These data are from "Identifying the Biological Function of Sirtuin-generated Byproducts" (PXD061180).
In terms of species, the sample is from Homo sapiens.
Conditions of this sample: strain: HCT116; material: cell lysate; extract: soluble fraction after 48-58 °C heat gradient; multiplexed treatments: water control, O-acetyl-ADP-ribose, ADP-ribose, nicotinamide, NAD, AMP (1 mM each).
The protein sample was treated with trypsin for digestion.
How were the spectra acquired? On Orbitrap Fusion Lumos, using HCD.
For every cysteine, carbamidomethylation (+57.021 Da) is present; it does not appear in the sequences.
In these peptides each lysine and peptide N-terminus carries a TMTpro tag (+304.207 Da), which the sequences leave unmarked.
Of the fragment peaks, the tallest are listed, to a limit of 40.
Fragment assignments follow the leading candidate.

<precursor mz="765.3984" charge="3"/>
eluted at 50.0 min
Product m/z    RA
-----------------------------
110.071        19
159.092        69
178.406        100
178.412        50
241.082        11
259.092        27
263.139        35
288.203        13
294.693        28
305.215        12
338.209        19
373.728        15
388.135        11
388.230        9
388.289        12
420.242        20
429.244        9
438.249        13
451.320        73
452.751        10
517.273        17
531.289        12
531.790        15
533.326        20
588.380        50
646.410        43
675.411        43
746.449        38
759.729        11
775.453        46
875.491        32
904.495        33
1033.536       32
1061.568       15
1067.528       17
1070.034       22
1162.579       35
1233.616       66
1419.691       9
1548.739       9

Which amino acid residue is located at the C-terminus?
K (lysine).

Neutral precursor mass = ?
2293.173 Da, where the mass equals 3 times (m/z − 1.00728).

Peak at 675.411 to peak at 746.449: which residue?
The distance between the peaks is 71.038, which fits the residue mass of alanine (A), 71.037.

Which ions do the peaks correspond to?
{"110.07": "Imm-H", "159.09": "Imm-W", "241.08": "EE-H2O internal", "259.09": "EE internal", "294.69": "y2++", "305.22": "intact tag", "338.21": "y3++", "373.73": "y4++", "388.14": "EEE internal", "420.24": "b1", "429.24": "y5-H2O++", "438.25": "y5++", "451.32": "y1", "531.29": "y6++", "531.79": "y6++ isotope", "533.33": "b2", "588.38": "y2", "646.41": "b3", "675.41": "y3", "746.45": "y4", "759.73": "precursor-NH3+++", "775.45": "b4", "875.49": "y5", "904.50": "b5", "1033.54": "b6", "1061.57": "y6", "1162.58": "b7", "1233.62": "b8", "1419.69": "b9", "1548.74": "b10"}

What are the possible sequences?
1) DLLEEEEAWEASHK (secure, 99%)

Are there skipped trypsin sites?
None.

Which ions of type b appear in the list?
b1, b2, b3, b4, b5, b6, b7, b8, b9 and b10.

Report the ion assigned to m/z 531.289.
m/z 531.289 is identified as y6++, representing the last 6 residues (WEASHK), charge 2+.